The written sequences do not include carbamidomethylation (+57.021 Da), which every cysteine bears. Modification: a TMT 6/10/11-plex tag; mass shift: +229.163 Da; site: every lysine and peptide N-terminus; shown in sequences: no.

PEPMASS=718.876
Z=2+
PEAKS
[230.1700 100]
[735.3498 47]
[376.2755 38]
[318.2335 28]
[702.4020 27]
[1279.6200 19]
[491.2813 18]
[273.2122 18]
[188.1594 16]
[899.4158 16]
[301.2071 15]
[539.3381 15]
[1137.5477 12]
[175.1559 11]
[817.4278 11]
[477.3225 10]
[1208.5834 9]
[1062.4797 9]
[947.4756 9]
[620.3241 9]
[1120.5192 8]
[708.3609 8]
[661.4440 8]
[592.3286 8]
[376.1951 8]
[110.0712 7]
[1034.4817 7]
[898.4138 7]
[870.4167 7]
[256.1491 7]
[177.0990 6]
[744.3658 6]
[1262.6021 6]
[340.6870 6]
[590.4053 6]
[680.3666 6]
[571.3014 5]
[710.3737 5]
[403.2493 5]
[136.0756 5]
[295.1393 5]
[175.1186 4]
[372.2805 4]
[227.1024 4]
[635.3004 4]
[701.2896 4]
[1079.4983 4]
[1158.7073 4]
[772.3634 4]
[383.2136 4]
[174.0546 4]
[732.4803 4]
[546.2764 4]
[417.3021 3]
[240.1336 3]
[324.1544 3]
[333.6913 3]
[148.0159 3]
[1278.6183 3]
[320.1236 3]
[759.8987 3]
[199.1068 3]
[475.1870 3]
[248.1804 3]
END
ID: AW(kyn)EDYYK [90%]
PTMs: oxidation to kynurenine on W2 | Theoretical neutral mass: 1435.7389 Da | Matched intensity: 50% | Protein: Far upstream element (FUSE) binding protein 3 (Fubp3, Q3TIX6) | Species: Mus musculus | Precursor neutral mass: 1435.737 Da | Order taken from the database: none
Ion assignments: cleaved tag 230.17 | b_4 735.35 | y_1 376.28 | y_3 702.40 | b_2 491.28 | a_1 273.21 | b_1 301.21 | y_2 539.34 | y_4 817.43 | b_3 620.32 | a_3 592.33 | b_5 898.41 | a_5 870.42 | Imm-Y 136.08

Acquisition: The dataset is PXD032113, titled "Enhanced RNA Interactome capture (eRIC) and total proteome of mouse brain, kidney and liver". The sample was taken from Mus musculus. Experimental condition: strain: C57BL/6J; genotype: wild type. Digest: trypsin. The instrument in this experiment was Orbitrap Fusion Lumos.